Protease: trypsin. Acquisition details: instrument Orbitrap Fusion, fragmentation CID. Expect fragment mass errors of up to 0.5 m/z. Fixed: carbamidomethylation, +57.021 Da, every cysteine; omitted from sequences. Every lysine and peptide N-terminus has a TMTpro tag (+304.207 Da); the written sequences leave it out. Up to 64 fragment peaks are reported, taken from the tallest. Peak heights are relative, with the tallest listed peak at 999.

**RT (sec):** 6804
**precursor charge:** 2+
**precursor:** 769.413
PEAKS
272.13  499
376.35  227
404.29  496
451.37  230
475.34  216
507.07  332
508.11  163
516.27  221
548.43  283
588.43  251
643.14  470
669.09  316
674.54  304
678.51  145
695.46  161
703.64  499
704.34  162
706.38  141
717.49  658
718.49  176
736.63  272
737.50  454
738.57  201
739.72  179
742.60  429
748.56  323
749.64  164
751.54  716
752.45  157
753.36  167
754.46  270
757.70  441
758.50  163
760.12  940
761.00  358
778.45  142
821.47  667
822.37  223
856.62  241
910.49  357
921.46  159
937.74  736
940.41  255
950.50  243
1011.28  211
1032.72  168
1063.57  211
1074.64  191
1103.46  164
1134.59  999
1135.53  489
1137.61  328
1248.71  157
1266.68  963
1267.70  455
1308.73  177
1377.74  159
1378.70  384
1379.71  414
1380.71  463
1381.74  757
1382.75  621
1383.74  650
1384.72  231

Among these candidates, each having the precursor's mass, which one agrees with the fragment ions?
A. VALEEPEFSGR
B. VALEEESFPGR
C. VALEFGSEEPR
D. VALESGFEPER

C
Matched b and y ions by option: 8 for A, 8 for B, 13 for C and 9 for D.

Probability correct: 99%
What each peak is: 1134.59 y10, 1266.68 b9, 760.12 p-H2O²⁺, 821.47 y7, 717.49 b4, 272.13 y2, 404.29 b1, 1135.53 y10 13C, 1267.70 b9 13C, 1137.61 b8, 674.54 y6, 588.43 b3, 950.50 y8, 376.35 a1, 822.37 y7 13C, 475.34 b2, 1063.57 y9, 718.49 b4 13C, 921.46 b6, 1248.71 b9-H2O